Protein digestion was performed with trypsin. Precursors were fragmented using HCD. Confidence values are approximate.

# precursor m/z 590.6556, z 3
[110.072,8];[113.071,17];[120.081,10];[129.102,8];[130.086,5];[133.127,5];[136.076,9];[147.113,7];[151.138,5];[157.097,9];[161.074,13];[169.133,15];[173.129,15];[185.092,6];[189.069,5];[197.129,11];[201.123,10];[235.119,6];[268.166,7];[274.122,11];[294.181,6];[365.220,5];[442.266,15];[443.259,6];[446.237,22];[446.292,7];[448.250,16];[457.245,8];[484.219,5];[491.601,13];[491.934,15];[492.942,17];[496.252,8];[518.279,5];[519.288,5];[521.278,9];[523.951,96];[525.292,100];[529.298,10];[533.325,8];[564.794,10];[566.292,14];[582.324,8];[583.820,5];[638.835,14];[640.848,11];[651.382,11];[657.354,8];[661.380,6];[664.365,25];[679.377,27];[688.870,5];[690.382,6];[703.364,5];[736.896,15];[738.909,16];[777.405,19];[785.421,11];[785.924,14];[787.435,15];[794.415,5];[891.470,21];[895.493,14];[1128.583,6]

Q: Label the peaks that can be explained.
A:
- 147.11: y1 +K
- 442.27: y4 +PPT
- 529.30: y5 +S
- 657.35: y6 +Q
- 794.42: y7 +H
- 891.47: y8 +P
- 446.24: y8^2
- 638.84: y13^2
- 736.90: y15^2 +PV
- 491.60: y15^3
- 785.42: y16^2 +P
- 523.95: y16^3
- 201.12: b2 +LS
- 129.10: y1-H2O
- 130.09: y1-NH3
- 173.13: a2
- 268.17: int(PVA)
- 294.18: int(PPV)
- 365.22: int(PPVA)
- 110.07: Imm-H
- 491.93: y15^3 iso1
- 785.92: y16^2 iso1

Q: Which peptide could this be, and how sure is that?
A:
1. LSPPVASGGIPHQSPPTK (99%)